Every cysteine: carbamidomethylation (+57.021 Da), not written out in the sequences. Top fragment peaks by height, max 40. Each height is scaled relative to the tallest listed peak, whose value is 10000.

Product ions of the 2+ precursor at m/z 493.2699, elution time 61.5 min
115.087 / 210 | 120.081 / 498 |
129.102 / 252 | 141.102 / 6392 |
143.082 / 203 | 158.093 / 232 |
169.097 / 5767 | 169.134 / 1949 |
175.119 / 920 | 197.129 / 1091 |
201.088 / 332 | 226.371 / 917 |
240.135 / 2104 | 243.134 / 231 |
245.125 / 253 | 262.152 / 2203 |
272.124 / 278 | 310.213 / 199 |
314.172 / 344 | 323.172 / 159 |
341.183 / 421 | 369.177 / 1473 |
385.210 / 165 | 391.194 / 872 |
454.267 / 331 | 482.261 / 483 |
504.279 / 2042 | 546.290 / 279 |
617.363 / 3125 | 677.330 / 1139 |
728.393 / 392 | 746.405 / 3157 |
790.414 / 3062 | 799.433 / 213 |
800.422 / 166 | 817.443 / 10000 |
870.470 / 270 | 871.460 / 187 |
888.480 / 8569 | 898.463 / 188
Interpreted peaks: 175.119 -> y1; 262.152 -> y2; 391.194 -> y3; 504.279 -> y4; 617.363 -> y5; 746.405 -> y6; 817.443 -> y7; 888.480 -> y8; 169.097 -> b2; 240.135 -> b3; 369.177 -> b4; 482.261 -> b5; 158.093 -> y1-NH3; 245.125 -> y2-NH3; 728.393 -> y6-H2O; 799.433 -> y7-H2O; 800.422 -> y7-NH3; 870.470 -> y8-H2O; 871.460 -> y8-NH3; 141.102 -> a2; 341.183 -> a4; 454.267 -> a5; 115.087 -> internal AA-CO; 143.082 -> internal AA; 201.088 -> internal AE; 243.134 -> internal EL; 272.124 -> internal AAE; 314.172 -> internal AEL; 385.210 -> internal AAEL
First choice: PAAELLESR - confident
Molecular formula: C42H72N12O15
Mass error: +1.3 ppm
Matched intensity: 84%
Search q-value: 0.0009
Protein: Plectin (PLEC, Q15149)
Location: 3119-3127
Organism: Homo sapiens
Neutral mass: 984.525 Da
Termini: one end was not made by the enzyme
Residues whose order the peaks leave open: none

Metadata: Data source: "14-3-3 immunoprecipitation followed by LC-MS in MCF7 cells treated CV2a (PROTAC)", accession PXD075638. organism=Homo sapiens. Conditions of this sample: strain: MCF7; material: cells; extract: pan-14-3-3 immunoprecipitation. Enzymatic digestion was performed using trypsin. The mass spectrometer used was Orbitrap Exploris 480, with HCD as the fragmentation method.